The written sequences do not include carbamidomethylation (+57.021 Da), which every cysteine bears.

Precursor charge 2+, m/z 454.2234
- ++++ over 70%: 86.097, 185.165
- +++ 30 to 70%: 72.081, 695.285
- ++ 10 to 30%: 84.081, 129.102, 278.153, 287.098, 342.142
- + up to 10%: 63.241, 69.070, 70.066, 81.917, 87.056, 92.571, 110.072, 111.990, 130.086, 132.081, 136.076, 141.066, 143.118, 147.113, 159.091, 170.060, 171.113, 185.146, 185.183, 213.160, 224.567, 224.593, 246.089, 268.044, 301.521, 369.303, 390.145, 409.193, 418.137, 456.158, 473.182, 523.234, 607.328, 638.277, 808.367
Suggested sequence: VIGDNMMK (confidence 99%)
Modifications: none | Intensity explained: 78% | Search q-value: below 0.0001 | Precursor neutral mass: 906.432 Da
Fragment annotation: y1 at 147.113, y2 at 278.153, y3 at 409.193, y4 at 523.234, y6 at 695.285, y7 at 808.367, b2 at 213.160, y1-H2O at 129.102, y1-NH3 at 130.086, a2 at 185.165, internal IG-CO at 143.118, internal IG at 171.113, internal NM at 246.089, internal GDN at 287.098, internal GDNM at 418.137, imm V at 72.081, imm K-NH3 at 84.081, imm L/I at 86.097, imm N at 87.056

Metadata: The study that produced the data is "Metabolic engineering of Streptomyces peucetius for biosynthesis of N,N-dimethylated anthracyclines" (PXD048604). Material from Streptomyces peucetius subsp. caesius was analysed. Cleaved with trypsin. These are HCD spectra acquired on Q Exactive HF.